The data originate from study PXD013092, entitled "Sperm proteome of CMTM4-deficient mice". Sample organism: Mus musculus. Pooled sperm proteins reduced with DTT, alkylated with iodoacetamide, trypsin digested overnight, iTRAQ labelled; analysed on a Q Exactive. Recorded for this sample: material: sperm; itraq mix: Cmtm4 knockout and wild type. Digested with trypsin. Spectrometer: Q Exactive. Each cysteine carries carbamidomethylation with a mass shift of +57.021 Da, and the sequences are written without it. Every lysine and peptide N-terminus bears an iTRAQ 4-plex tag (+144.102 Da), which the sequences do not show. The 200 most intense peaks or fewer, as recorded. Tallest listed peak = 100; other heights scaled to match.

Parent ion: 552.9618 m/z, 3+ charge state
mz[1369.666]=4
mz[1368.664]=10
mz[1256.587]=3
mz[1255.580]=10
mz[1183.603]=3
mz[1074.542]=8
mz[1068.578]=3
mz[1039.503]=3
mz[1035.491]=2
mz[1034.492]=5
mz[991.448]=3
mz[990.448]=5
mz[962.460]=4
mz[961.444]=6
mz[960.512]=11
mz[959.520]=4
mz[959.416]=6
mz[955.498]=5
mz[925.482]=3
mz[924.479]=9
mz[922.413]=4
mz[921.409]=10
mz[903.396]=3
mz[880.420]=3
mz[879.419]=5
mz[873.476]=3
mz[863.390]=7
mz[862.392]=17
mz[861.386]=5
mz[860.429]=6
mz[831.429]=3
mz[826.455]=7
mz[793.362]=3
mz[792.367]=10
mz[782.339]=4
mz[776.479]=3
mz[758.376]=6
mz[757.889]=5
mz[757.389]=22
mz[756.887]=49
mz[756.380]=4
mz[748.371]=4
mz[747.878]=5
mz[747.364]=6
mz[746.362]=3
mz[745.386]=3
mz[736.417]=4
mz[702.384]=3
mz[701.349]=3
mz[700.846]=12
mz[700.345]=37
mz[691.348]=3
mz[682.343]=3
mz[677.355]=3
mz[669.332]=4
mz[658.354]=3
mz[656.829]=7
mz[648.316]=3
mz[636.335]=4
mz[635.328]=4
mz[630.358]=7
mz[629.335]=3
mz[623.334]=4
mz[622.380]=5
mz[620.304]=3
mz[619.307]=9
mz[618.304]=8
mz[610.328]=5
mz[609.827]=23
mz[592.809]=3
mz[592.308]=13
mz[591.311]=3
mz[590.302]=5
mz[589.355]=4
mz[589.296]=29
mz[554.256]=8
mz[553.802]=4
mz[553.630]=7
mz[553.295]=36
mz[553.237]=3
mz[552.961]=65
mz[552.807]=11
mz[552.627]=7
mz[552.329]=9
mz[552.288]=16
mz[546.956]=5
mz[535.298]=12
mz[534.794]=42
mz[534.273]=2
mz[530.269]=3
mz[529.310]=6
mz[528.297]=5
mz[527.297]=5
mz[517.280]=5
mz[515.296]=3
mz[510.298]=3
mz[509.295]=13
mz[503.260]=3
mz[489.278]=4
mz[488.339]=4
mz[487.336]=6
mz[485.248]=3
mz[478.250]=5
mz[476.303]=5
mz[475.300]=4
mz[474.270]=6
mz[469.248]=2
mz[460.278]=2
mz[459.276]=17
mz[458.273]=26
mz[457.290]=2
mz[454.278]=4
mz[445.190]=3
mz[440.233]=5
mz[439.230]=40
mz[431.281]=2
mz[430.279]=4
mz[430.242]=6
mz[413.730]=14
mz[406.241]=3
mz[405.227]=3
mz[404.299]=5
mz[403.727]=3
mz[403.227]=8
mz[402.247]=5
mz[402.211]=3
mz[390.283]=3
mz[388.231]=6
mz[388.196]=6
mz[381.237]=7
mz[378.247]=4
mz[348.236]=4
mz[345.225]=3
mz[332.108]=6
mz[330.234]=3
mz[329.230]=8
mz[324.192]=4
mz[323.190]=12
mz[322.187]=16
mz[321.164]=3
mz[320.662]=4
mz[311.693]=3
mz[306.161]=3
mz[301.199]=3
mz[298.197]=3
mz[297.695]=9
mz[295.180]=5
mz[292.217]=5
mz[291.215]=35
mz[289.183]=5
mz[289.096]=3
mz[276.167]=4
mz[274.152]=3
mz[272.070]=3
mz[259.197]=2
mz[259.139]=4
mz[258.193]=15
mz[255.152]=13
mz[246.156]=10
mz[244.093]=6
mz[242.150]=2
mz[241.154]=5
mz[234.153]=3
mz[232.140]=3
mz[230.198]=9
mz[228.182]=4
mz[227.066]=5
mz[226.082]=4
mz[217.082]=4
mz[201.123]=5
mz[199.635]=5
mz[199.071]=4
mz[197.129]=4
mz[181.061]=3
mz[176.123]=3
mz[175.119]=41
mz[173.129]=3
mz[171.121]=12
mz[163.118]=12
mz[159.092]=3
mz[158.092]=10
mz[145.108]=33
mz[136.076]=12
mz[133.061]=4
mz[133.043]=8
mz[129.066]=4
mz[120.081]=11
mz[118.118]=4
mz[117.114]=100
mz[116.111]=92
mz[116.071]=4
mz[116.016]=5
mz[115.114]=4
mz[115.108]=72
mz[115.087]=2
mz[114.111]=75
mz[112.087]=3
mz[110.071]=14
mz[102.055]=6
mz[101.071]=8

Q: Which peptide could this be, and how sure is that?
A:
1. LSEDLEKDYTR | firm, 99%

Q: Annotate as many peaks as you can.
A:
m/z 117.114: reporter ion
m/z 116.111: reporter ion
m/z 114.111: reporter ion
m/z 115.108: reporter ion
m/z 552.961: prec+++
m/z 534.794: y7++
m/z 175.119: y1
m/z 439.230: y3
m/z 700.345: y10++
m/z 553.295: prec+++ M+1
m/z 145.108: whole tag
m/z 589.296: b4
m/z 609.827: b8++
m/z 258.193: b1
m/z 413.730: y5++
m/z 592.308: y8++
m/z 700.846: y10++ M+1
m/z 535.298: y7++ M+1
m/z 136.076: imm Y
m/z 158.092: y1-NH3
m/z 230.198: a1
m/z 553.630: prec+++ M+2
m/z 630.358: internal DLEK
m/z 826.455: y5
m/z 656.829: y9++
m/z 102.055: imm E
m/z 474.270: b3
m/z 332.108: internal SED
m/z 478.250: y6++
m/z 955.498: y6
m/z 610.328: b8++ M+1
m/z 590.302: b4 M+1
m/z 440.233: y3 M+1
m/z 546.956: prec-H2O+++
m/z 259.139: y2-NH3
m/z 115.114: reporter ion
m/z 118.118: reporter ion M+1
m/z 276.167: y2
m/z 1183.603: y8
m/z 702.384: b5
m/z 345.225: b2
m/z 592.809: y8++ M+1
m/z 112.087: imm R-NH3
m/z 591.311: b4 M+2
m/z 648.316: y9-NH3++
m/z 831.429: b6
m/z 176.123: y1 M+1
m/z 701.349: y10++ M+2
m/z 445.190: internal SEDL
m/z 1068.578: y7
m/z 469.248: y6-H2O++
m/z 259.197: b1 M+1

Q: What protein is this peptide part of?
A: Testis-specific expressed protein 55 (Tex55, A6X8Z9), residues 178 to 188.

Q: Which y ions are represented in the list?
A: y1, y2, y3, y5, y6, y7, y8, y9 and y10.

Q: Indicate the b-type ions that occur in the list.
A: b1, b2, b3, b4, b5, b6 and b8.